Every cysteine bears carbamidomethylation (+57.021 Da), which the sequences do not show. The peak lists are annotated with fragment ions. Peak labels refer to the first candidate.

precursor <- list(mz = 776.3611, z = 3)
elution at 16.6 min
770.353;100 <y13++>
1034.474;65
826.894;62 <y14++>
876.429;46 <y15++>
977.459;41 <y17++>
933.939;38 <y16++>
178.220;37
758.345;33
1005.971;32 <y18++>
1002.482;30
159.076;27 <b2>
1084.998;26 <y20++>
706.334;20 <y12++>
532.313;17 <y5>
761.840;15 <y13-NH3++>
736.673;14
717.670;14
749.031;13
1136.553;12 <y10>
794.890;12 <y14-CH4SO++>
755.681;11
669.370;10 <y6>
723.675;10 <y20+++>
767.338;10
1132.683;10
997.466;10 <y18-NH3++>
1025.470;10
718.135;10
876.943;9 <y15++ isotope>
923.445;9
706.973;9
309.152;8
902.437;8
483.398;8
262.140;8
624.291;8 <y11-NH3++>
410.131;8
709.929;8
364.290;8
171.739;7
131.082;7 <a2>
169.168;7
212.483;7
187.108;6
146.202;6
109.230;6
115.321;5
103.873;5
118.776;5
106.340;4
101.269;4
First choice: TGTGGSDVLQM(ox)QNSEHHGQSIK
Assignment confidence: high
Runners-up: none in contention
Mass error: +0.3 ppm
Backbone bonds with an ion: 11 of 21
Precursor neutral mass: 2326.061 Da
Order not shown by the fragments: T1-G2, T3-G4, M11-Q12, N13-H16, G18-K22

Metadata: Experimental condition: run type: standard; material: synthetic tryptic peptide pool. Acquisition details: instrument Orbitrap Fusion ETD, fragmentation HCD. The sample consists of synthetic peptides.